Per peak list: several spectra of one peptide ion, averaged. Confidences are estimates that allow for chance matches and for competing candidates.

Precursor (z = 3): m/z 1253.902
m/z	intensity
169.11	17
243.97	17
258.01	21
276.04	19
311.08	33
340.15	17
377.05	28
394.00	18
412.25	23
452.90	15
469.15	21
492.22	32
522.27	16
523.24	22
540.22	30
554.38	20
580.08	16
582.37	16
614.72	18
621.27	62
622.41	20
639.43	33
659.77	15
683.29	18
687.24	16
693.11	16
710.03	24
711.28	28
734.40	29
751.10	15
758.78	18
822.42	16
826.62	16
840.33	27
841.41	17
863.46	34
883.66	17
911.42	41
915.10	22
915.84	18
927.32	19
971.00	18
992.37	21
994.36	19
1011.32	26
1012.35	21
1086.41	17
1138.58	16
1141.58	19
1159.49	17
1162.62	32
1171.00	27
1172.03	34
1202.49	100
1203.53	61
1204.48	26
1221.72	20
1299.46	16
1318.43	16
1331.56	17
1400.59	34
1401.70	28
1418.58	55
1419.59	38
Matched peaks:
* 276.04 = y2
* 311.08 = y5++
* 377.05 = y3
* 492.22 = y4
* 621.27 = y5
* 622.41 = y5 M+1
* 659.77 = b12++
* 683.29 = a6
* 710.03 = b13++
* 711.28 = b6
* 734.40 = y6
* 758.78 = b14++
* 822.42 = b7-H2O
* 840.33 = b7
* 841.41 = b7 M+1
* 863.46 = y7
* 911.42 = b8
* 915.84 = b17++
* 971.00 = b18-H2O++
* 992.37 = y8
* 994.36 = b9-H2O
* 1159.49 = b10
* 1162.62 = y20-H2O++
* 1172.03 = y20++
* 1202.49 = y10
* 1203.53 = y10 M+1
* 1299.46 = b12-H2O
* 1331.56 = y11
* 1400.59 = b13-H2O
* 1401.70 = b13-H2O M+1
* 1418.58 = b13
* 1419.59 = b13 M+1
Call: ETTLEHEATM(ox)SATPVN(deam)TQVQDQEPLEEIEDTEK (speculative, 35%); else ETTLEHEATM(ox)SATPVNTQVQ(deam)DQEPLEEIEDTEK (speculative, 25%); else ETTLEHEATM(ox)SATPVNTQ(deam)VQDQEPLEEIEDTEK (speculative, 20%); else ETTLEHEATM(ox)SATPVNTQVQDQ(deam)EPLEEIEDTEK (speculative, 15%)
Localization is not certain.

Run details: Sample from Zea mays. The data were collected using HCD fragmentation. Fragments were measured at unit resolution, so match them within 0.5 m/z.